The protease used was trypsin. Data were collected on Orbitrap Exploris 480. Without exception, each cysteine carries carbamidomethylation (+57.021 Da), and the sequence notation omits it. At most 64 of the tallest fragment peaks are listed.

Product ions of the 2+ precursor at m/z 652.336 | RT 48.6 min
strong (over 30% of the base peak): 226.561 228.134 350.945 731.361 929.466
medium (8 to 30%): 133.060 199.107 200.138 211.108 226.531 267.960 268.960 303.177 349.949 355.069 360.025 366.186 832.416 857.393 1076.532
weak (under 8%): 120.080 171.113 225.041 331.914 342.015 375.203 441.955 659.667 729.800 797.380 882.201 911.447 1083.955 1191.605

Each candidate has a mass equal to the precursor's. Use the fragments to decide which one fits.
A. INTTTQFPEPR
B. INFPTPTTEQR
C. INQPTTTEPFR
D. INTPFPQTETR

Candidate B. b and y ions with a match: 2 for A, 8 for B, 2 for C and 4 for D.

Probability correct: 0.99
Peak assignments: 303.177: y2; 731.361: y6; 366.186: y6(2+); 832.416: y7; 929.466: y8; 1076.532: y9; 228.134: b2; 375.203: b3; 911.447: y8-18; 211.108: b2-17; 200.138: a2; 171.113: internal PT-28; 199.107: internal PT; 120.080: imm. F